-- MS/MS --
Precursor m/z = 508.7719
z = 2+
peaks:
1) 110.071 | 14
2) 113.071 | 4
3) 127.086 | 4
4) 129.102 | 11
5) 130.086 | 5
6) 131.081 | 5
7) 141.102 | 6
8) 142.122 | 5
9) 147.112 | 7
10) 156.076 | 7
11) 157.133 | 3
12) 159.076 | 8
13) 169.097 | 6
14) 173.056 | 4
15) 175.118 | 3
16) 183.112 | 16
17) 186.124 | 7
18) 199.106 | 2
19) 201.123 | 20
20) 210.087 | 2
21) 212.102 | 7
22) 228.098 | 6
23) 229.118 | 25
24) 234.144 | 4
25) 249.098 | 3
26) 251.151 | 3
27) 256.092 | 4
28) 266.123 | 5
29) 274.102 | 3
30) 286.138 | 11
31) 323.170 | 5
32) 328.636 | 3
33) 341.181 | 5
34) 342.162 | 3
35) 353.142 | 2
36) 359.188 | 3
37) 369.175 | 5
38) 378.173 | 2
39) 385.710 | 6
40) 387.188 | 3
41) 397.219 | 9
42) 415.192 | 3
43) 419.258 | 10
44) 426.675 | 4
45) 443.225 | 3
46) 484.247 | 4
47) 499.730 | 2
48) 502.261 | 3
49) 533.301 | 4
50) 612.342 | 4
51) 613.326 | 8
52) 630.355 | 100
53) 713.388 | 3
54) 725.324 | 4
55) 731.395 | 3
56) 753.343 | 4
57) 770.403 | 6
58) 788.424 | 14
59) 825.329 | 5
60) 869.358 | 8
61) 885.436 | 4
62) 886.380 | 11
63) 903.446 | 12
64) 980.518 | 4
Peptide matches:
1. LDGTPNK(+57.02)SK, strong, 90%
Modified residues: carbamidomethylation on K7 | Precursor error: -0.6 ppm | Intensity explained: 66% | Stretches of unproven order: none
Fragment ions: 147.112 -> y1 | 234.144 -> y2 | 419.258 -> y3 | 533.301 -> y4 | 630.355 -> y5 | 731.395 -> y6 | 788.424 -> y7 | 903.446 -> y8 | 229.118 -> b2 | 286.138 -> b3 | 387.188 -> b4 | 484.247 -> b5 | 129.102 -> y1-H2O | 130.086 -> y1-NH3 | 612.342 -> y5-H2O | 613.326 -> y5-NH3 | 713.388 -> y6-H2O | 770.403 -> y7-H2O | 385.710 -> y7-H2O++ | 885.436 -> y8-H2O | 443.225 -> y8-H2O++ | 369.175 -> b4-H2O | 201.123 -> a2 | 359.188 -> a4 | 131.081 -> internal GT-CO | 159.076 -> internal GT | 173.056 -> internal DG | 199.106 -> internal TP | 212.102 -> internal PN | 256.092 -> internal DGT-H2O | 274.102 -> internal DGT | 397.219 -> internal PNK(+57.02)

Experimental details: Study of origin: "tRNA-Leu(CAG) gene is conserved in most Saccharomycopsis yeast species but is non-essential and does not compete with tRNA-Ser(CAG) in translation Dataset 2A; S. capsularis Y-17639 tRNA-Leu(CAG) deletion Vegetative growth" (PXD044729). The sample comes from Saccharomycopsis capsularis. Cells from YPD agar (3 days, 25°C) lysed and digested with LysC/trypsin using the Preomics iST kit (whole lysate or iST fractionation); C18 nanoLC with an ACN gradient; Q Exactive data-dependent top-12 HCD acquisition. The sample: strain: NRRL Y-17639; genotype: tRNA-Leu(CAG) deletion; material: cells; medium: YPD agar; time: 3 days vegetative growth. enzyme=trypsin. Run on Q Exactive. These are deconvoluted peaks, so an ion of higher charge, the precursor included, can appear at its 1+ m/z.